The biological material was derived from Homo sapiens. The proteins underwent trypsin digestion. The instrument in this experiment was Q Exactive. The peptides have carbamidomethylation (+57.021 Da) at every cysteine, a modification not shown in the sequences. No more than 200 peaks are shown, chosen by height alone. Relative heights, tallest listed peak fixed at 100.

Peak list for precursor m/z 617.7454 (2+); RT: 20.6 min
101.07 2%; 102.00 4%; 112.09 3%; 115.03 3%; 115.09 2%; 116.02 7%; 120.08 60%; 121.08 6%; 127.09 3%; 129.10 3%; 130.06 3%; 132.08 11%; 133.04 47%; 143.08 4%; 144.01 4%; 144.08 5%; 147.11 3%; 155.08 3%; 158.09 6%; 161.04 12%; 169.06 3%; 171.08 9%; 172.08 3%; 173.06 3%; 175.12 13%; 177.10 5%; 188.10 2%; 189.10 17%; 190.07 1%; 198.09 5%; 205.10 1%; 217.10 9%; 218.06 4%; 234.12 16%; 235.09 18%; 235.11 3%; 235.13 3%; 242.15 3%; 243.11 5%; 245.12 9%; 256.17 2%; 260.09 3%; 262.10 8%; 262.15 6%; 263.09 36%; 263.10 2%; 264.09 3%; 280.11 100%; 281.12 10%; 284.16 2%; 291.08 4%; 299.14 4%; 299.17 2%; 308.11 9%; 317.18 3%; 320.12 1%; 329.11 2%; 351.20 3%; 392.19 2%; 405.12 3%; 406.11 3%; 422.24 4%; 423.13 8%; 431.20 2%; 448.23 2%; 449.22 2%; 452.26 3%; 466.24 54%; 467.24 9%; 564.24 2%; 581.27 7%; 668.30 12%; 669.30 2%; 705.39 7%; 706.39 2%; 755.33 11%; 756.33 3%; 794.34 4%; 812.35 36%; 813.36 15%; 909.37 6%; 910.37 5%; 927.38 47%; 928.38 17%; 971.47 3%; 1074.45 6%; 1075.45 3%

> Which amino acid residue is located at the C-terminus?
R, that is, arginine.

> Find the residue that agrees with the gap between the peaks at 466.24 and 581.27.
The spacing comes out at 115.03. That corresponds to aspartate (D), residue mass 115.03.

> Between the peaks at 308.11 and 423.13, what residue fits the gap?
Spacing 115.02 -> aspartate (D), residue mass 115.03.

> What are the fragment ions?
175.12  y1
262.15  y2
466.24  y4
581.27  y5
668.30  y6
755.33  y7
812.35  y8
927.38  y9
1074.45  y10
308.11  b2
423.13  b3
158.09  y1-17
245.12  y2-17
392.19  y3-17
448.23  y4-18
449.22  y4-17
564.24  y5-17
794.34  y8-18
909.37  y9-18
405.12  b3-18
133.04  a1
280.11  a2
173.06  int DG
177.10  int GF-28
205.10  int GF
217.10  int FS-18
235.11  int FS
260.09  int DGS
263.10  int FD
320.12  int FDG
112.09  imm(R-17)
120.08  imm(F)
121.08  imm(F) isotope
281.12  a2 isotope
467.24  y4 isotope
669.30  y6 isotope
756.33  y7 isotope
813.36  y8 isotope
928.38  y9 isotope
1075.45  y10 isotope

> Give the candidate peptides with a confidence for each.
1) CFDGSSDGFSR, probability 0.99

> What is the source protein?
Cartilage intermediate layer protein 2 (CILP2, Q8IUL8), residues 1080 to 1090.